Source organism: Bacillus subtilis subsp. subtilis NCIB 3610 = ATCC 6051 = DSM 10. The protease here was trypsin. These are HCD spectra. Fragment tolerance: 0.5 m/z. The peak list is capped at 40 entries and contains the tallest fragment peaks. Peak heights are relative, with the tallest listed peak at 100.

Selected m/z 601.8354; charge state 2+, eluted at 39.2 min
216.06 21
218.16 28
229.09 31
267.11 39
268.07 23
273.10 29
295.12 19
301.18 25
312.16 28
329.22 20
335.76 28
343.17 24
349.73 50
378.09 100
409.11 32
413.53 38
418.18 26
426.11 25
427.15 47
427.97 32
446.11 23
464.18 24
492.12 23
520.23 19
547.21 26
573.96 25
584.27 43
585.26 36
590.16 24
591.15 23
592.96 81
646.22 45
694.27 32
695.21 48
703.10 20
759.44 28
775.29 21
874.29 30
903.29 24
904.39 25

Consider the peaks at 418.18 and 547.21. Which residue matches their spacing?
The residue mass of glutamate (E) is 129.04, which matches the gap of 129.03.

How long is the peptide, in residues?
11 residues long.

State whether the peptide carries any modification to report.
None to report.

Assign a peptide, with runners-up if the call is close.
1. QSLDIVETVAK: 99%

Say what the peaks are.
216.06 b2+, 218.16 y2+, 301.18 a3+, 312.16 b3-NH3+, 329.22 b3+, 418.18 y4+, 426.11 b4-H2O+, 427.15 b4-NH3+, 547.21 y5+, 592.96 precursor-H2O++, 646.22 y6+, 759.44 y7+, 874.29 y8+

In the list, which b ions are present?
b2 and b3.

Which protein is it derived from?
Uncharacterized protein YybS (yybS, P37485), residues 136 to 146.